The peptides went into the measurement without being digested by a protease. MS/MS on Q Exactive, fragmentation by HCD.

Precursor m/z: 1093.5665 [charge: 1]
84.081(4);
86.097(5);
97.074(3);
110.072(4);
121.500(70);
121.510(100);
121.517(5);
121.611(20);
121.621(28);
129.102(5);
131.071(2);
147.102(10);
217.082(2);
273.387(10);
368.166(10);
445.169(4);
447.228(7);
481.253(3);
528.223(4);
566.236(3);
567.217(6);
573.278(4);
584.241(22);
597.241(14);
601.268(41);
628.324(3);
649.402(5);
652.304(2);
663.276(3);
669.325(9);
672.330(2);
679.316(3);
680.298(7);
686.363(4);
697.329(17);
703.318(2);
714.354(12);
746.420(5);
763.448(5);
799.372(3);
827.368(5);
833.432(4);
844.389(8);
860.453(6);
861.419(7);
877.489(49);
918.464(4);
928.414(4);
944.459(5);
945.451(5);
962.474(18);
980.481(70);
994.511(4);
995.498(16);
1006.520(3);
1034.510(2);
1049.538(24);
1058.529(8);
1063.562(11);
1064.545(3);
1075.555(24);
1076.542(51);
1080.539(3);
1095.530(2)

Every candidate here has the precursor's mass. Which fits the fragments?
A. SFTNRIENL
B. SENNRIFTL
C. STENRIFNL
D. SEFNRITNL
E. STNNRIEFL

Chosen: B (SENNRIFTL).

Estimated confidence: 99%
Peaks accounted for: immonium L/I = 86.097; b2+ = 217.082; b4+ = 445.169; a5+ = 573.278; b5-NH3+ = 584.241; b5+ = 601.268; y5+ = 649.402; a6+ = 686.363; b6-NH3+ = 697.329; b6+ = 714.354; y6-NH3+ = 746.420; y6+ = 763.448; a7+ = 833.432; b7-NH3+ = 844.389; y7-NH3+ = 860.453; b7+ = 861.419; y7+ = 877.489; b8-H2O+ = 944.459; b8-NH3+ = 945.451; b8+ = 962.474; y8+ = 1006.520; p-H2O+ = 1075.555; p-NH3+ = 1076.542